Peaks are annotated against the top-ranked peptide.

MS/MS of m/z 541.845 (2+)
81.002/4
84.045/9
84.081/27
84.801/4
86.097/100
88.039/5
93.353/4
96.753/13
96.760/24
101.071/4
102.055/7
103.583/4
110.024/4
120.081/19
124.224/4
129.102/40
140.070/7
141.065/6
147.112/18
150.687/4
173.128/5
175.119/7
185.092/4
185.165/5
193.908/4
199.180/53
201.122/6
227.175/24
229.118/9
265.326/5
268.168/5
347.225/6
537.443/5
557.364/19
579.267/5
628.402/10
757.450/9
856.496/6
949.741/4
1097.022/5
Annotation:
ion	m/z
E-H2O immonium	84.045
K-NH3 immonium	84.081
L/I immonium	86.097
E immonium	102.055
y1-H2O	129.102
y1	147.112
internal-TV-CO	173.128
a2	199.180
internal-TV	201.122
b2	227.175
internal-VE	229.118
y3	347.225
y5	557.364
y6	628.402
y7	757.450
Call: LLVEAPITVK (confidence 99%)
Modified residues: none; Calculated monoisotopic mass: 1081.6747 Da; Matched intensity: 68%; Cleavages seen: 6 of 9; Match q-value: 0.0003; Protein: Leukotriene A(4) hydrolase (TRIADDRAFT_23795, B3RUY4); Position in protein: 513-522; Order not shown by the fragments: P6-I7, T8-V9

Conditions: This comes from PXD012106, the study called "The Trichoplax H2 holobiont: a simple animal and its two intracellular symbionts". Species: Trichoplax sp. H2. Experimental condition: material: whole animals. Cleavage enzyme: trypsin. The spectra come from Q Exactive, and fragmentation was by HCD.